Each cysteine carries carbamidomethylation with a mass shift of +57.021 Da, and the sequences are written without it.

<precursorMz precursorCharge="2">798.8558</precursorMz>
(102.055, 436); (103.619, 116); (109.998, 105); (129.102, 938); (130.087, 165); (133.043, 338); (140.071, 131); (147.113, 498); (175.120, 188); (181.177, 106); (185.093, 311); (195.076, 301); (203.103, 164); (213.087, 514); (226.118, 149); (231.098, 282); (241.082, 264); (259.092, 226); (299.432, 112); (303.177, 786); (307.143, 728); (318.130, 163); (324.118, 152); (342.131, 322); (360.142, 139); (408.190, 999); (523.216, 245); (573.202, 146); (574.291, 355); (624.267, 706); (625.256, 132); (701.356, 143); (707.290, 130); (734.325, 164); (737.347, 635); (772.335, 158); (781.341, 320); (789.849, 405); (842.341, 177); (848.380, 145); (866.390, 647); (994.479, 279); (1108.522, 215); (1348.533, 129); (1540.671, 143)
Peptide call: ETEENKELTDTCK
Posterior probability: 0.99
Formula: C63H105N17O29S | Calculated mass: 1595.6985 Da | Mass error: -0.9 ppm | Intensity explained: 70% | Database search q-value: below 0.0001 | Protein: SWI/SNF complex subunit SMARCC1 (SMARCC1, Q92922) | Location: 834-846 | Measured neutral mass: 1595.697 Da | Residues the ladder does not order: none
Fragment assignments: y_3 at 408.190, y_1-H2O at 129.102, y_2 at 307.143, y_5 at 624.267, y_7 at 866.390, y_6 at 737.347, b_2-H2O at 213.087, y_1 at 147.113, a_1 at 102.055, prec-H2O++ at 789.849, immonium C(cam) at 133.043, b_3-H2O at 342.131, b_2 at 231.098, y_8 at 994.479, int EE-H2O at 241.082, y_4 at 523.216, int EE at 259.092, y_9 at 1108.522, b_7-H2O at 842.341, y_1-NH3 at 130.087, a_2 at 203.103, y_12++ at 734.325, int TDT at 318.130, y_7-H2O at 848.380, b_3 at 360.142

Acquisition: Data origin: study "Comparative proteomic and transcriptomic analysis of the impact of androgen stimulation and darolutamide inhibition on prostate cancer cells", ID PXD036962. The sample was taken from Homo sapiens. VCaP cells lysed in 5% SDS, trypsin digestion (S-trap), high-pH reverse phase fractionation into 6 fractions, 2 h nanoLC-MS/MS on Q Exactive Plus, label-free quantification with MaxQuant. Recorded for this sample: strain: VCaP; material: prostate cancer cell line. The proteins had been digested by trypsin. Instrument: Q Exactive Plus, HCD.